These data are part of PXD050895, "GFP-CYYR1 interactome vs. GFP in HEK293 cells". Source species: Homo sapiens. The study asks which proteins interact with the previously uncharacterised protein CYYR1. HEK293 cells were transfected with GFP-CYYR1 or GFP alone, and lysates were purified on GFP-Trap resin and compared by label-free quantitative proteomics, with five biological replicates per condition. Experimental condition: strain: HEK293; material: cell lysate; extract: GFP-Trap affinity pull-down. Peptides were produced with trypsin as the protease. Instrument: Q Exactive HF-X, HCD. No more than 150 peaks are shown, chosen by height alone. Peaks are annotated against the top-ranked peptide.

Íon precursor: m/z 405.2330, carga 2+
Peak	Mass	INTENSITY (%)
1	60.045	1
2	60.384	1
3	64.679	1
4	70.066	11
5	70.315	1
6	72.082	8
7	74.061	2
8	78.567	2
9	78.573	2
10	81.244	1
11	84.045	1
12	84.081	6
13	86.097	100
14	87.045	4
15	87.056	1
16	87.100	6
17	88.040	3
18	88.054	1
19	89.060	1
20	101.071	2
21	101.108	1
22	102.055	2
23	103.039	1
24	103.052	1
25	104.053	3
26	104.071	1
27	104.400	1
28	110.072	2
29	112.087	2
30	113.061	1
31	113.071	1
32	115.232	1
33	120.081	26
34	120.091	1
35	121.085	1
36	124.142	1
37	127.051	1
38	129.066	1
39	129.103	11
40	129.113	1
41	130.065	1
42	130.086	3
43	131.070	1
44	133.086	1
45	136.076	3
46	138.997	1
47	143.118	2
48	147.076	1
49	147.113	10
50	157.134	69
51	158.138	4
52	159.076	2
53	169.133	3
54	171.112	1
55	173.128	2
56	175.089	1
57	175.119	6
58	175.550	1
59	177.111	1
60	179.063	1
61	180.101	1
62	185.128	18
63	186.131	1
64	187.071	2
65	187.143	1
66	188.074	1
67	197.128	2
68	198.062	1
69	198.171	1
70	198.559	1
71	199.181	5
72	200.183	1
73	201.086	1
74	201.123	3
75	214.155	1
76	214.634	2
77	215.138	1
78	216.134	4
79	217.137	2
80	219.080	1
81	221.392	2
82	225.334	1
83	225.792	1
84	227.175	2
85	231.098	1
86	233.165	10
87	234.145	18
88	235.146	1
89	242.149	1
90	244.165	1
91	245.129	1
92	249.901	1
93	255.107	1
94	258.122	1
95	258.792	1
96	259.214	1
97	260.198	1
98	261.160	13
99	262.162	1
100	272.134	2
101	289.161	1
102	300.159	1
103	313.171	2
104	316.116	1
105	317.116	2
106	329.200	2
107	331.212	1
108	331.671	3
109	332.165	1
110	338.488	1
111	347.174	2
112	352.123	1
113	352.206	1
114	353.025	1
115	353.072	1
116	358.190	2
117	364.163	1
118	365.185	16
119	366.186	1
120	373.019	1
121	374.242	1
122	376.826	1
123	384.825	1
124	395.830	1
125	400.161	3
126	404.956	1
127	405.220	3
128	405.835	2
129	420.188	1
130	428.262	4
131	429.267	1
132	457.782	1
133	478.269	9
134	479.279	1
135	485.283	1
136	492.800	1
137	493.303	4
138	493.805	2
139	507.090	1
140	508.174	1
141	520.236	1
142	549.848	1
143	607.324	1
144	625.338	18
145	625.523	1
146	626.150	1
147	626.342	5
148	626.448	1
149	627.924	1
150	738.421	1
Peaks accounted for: y1 +K at 147.113 | y2 +S at 234.145 | y3 +M at 365.185 | y4 +L at 478.269 | y5 +F at 625.338 | y5 2+ at 313.171 | y6 +L at 738.421 | b2 +AL at 185.128 | y1-H2O at 129.103 | y1-NH3 at 130.086 | y2-H2O at 216.134 | y3-H2O at 347.174 | y5-H2O at 607.324 | a2 at 157.134 | internal MS at 219.080 | internal LF-CO at 233.165 | internal LF at 261.160 | internal LMS at 332.165 | internal LFL at 374.242 | imm(S) at 60.045 | imm(K-NH3) at 84.081 | imm(L/I) at 86.097 | imm(K) at 101.108 | imm(M) at 104.053 | imm(F) at 120.081 | imm(L/I) isotope at 87.100 | imm(F) isotope at 121.085 | a2 isotope at 158.138 | b2 isotope at 186.131 | y2 isotope at 235.146 | internal LF isotope at 262.162 | y3 isotope at 366.186 | y5 isotope at 626.342
Potential peptides: {"ALFLMSK": "99%"}
Mods: none; Calculated mass: 808.4517 Da; Error: -0.3 ppm; Explained intensity: 66%; Protein match: Mitogen-activated protein kinase kinase kinase kinase 5 (MAP4K5, Q9Y4K4); Precursor neutral mass: 808.451 Da; Residues whose order the peaks leave open: none